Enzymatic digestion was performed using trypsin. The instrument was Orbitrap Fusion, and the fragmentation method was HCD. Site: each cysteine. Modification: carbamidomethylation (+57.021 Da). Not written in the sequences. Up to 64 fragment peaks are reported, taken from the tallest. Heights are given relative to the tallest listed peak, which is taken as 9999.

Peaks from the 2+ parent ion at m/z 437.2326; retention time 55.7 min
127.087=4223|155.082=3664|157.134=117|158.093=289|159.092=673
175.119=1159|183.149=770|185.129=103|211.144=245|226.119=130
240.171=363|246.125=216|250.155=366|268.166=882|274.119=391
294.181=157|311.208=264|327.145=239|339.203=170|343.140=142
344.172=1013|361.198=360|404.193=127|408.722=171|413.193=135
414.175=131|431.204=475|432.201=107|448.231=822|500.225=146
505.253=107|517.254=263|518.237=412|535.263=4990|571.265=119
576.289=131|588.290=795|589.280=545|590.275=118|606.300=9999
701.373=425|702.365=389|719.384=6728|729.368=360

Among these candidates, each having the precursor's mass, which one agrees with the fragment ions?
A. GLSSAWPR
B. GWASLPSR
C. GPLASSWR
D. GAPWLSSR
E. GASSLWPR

GPLASSWR, option C. Matched b and y ions by option: 2 for A, 2 for B, 10 for C, 3 for D and 2 for E.

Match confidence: 99%
What each peak is: a(2) at 127.087, b(2) at 155.082, internal LA-CO at 157.134, y(1)-NH3 at 158.093, imm W at 159.092, y(1) at 175.119, internal PL-CO at 183.149, internal LA at 185.129, internal PL at 211.144, a(3) at 240.171, internal SW-CO at 246.125, b(3)-H2O at 250.155, b(3) at 268.166, internal SW at 274.119, a(4) at 311.208, b(4) at 339.203, y(2)-NH3 at 344.172, y(2) at 361.198, y(7)^2+ at 408.722, y(3)-NH3 at 431.204, y(3) at 448.231, y(4)-H2O at 517.254, y(4)-NH3 at 518.237, y(4) at 535.263, y(5)-H2O at 588.290, y(5) at 606.300, y(6)-H2O at 701.373, y(6) at 719.384